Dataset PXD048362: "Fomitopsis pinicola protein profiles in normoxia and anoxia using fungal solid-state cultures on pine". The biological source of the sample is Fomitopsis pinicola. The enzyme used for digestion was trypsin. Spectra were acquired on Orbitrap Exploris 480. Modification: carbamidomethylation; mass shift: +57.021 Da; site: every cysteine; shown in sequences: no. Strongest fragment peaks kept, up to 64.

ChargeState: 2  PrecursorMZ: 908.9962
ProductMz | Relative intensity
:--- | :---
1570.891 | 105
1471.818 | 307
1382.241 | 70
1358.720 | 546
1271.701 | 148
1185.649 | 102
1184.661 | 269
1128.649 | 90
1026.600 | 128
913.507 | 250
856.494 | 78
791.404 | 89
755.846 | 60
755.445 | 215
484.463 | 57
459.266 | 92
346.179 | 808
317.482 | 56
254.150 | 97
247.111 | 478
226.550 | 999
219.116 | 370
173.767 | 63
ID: M(ox)VVLSSGTLGTPQILER
How sure: 0.50
Other candidates: M(ox)VVISSGTLGTPQILER, 0.50
Measured neutral mass: 1815.978 Da
Fragment matches (best match):
a2 219.116
b2 247.111
b3 346.179
b4 459.266
y6 755.445
b8 791.404
y7 856.494
y8 913.507
y9 1026.600
y11 1184.661
y12 1271.701
y13 1358.720
y14 1471.818
y15 1570.891